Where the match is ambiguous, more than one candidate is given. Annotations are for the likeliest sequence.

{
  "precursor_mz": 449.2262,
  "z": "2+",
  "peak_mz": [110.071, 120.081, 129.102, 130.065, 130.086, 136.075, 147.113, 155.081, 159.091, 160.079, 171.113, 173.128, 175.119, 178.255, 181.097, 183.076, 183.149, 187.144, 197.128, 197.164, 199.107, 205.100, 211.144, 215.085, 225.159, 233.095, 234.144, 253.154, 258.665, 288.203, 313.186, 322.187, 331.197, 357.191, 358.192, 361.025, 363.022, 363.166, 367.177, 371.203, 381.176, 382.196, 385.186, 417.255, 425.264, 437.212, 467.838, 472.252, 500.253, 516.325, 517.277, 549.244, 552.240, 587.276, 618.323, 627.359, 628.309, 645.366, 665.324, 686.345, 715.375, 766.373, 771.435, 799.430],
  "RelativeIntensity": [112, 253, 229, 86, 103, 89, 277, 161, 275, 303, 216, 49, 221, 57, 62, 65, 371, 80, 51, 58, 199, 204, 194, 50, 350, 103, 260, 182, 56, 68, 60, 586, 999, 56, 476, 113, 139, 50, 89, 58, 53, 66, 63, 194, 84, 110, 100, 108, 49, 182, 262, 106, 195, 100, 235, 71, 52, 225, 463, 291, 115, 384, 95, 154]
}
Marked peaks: 331.197 y3; 358.192 y6²⁺; 147.113 y1; 159.091 immonium W; 517.277 y4; 234.144 y2; 618.323 y5; 129.102 y1-H2O; 155.081 a2; 715.375 y6; 549.244 b5-H2O; 130.086 y1-NH3; 367.177 int. PTW-H2O; 183.076 b2; 385.186 int. PTW; 313.186 y3-H2O; 381.176 b4; 363.166 b4-H2O; 500.253 y4-NH3
Shortlist:
  [Gln->pyro-Glu]-QAPTWPSK	99%
Elemental formula: C42H60N10O12; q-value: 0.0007; Taxon: Homo sapiens; Measured neutral mass: 896.438 Da

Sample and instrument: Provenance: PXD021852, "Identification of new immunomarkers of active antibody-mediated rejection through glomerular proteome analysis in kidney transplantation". The sample derives from Homo sapiens. The sample: material: laser-microdissected glomeruli from FFPE kidney allograft biopsy. Enzymatic digestion was performed using trypsin. Acquisition was done on Orbitrap Fusion Lumos.